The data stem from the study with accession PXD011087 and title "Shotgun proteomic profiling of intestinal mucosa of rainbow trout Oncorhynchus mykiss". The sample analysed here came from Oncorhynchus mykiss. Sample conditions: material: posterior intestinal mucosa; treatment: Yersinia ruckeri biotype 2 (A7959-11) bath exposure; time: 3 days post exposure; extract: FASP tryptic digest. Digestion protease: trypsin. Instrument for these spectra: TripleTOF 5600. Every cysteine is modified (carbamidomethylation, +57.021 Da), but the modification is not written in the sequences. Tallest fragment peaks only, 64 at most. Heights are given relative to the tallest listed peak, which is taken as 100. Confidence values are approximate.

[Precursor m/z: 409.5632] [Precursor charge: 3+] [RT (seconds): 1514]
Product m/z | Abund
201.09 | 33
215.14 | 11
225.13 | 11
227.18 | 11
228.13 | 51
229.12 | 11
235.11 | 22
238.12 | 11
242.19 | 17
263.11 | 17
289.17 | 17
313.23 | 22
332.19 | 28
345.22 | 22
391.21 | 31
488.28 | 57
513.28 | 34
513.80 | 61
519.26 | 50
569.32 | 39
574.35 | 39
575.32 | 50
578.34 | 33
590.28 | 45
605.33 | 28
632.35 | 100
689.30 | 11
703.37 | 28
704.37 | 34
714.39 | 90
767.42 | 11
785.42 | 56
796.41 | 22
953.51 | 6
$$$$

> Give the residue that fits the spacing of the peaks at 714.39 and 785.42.
They sit 71.03 apart, and that matches alanine (A) (residue mass 71.04).

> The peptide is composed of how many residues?
12 residues.

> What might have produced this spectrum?
AEIKAPEGVANK
Match confidence: confident, 99%
Close rivals: -

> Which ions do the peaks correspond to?
b2 at 201.09 | internal GVA at 228.13 | internal IKA at 313.23 | y3 at 332.19 | y5 at 488.28 | y10++ at 513.80 | y11-H2O++ at 569.32 | y7 at 714.39 | y8-H2O at 767.42 | y8 at 785.42 | b8 at 796.41

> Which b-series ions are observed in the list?
b2 and b8.

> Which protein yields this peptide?
ATP synthase subunit gamma (LOC110490356, A0A8C7QZS0), residues 75 to 86 (other genes whose proteins hold it: 3).

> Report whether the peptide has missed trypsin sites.
1 in total, after K4.